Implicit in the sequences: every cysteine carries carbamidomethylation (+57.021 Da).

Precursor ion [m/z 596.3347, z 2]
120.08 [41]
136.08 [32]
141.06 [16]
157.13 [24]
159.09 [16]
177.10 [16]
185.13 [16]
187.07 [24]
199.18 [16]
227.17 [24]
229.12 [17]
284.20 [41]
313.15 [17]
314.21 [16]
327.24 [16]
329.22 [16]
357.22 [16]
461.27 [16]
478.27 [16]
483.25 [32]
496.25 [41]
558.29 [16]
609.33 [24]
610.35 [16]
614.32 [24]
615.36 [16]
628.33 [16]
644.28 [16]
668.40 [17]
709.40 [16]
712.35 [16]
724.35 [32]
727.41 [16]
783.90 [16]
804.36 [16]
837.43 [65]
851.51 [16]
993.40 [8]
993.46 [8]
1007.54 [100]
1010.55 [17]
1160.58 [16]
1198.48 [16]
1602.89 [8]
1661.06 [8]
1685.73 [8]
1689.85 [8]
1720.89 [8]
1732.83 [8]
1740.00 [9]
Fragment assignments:
m/z 496.25: y4
m/z 609.33: y5 +L
m/z 724.35: y6 +D
m/z 837.43: y7 +I
m/z 1007.54: y9 +GI
m/z 185.13: b2 +AL
m/z 157.13: a2
m/z 284.20: internal-LGI
m/z 120.08: immonium F
Possible peptides: {"ALGIIDLFSDK": 0.99}
Modifications: none
Calculated monoisotopic mass: 1190.6547 Da
Mass error: +0.1 ppm
Bonds covered: 5 of 10
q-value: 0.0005
Protein's organism: Cyprinus carpio
Order not fixed by the main ion series: A1-L2, G3-I4, F8-K11

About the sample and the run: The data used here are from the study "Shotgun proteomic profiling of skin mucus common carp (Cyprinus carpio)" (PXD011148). The sample is from Cyprinus carpio. Sample details: material: skin mucus; treatment: Ichthyophthirius multifiliis exposure by cohabitation; time: 1 day post-exposure; group: exposed 1 day. Protease used: trypsin. The instrument in this experiment was TripleTOF 5600.